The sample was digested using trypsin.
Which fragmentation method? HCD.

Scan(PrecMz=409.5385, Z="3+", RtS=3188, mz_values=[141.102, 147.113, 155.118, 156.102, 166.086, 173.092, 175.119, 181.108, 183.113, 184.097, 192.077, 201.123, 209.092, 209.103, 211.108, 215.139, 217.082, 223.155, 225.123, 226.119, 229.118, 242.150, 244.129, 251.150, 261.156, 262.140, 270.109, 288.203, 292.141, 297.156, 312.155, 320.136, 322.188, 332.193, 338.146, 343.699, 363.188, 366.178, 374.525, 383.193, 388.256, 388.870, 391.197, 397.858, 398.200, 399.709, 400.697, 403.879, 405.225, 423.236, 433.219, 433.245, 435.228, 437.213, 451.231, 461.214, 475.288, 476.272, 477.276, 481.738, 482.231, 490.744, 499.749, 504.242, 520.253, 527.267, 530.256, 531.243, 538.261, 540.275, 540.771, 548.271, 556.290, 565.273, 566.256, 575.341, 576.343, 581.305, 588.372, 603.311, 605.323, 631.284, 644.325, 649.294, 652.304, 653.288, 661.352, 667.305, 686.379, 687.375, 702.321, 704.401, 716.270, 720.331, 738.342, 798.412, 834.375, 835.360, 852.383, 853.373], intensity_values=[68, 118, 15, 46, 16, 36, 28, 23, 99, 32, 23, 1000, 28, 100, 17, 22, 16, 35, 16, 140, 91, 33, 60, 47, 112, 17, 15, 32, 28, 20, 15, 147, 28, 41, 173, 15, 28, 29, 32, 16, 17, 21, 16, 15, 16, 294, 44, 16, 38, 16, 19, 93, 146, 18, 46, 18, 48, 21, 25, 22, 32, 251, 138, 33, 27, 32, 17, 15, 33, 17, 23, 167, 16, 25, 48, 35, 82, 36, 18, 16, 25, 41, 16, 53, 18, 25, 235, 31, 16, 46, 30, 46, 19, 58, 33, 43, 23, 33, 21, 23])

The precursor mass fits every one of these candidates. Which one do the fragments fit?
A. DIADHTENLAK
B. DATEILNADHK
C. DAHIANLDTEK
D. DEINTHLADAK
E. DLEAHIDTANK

Choice E (DLEAHIDTANK). For the b and y ions, the match counts are 5 for A, 3 for B, 4 for C, 3 for D and 13 for E.

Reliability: almost certain, 99%
Fragment annotation:
ion	m/z
y1	147.113
y2	261.156
y3	332.193
y4	433.245
y5	548.271
y6	661.352
y7	798.412
y7²⁺	399.709
y8²⁺	435.228
y9²⁺	499.749
y10²⁺	556.290
b2	229.118
b5	566.256
y2-NH3	244.129
y5-H2O	530.256
y5-NH3	531.243
y6-NH3	644.325
y7-NH3²⁺	391.197
y9-H2O²⁺	490.744
b2-H2O	211.108
a2	201.123
a5	538.261
internal-TA	173.092
internal-AH-CO	181.108
internal-AH	209.103
internal-DT	217.082
internal-HI-CO	223.155
internal-HI	251.150
internal-EAH-H2O	320.136
internal-AHI	322.188
internal-EAH	338.146
internal-HID	366.178
internal-AHID	437.213
internal-LEAH	451.231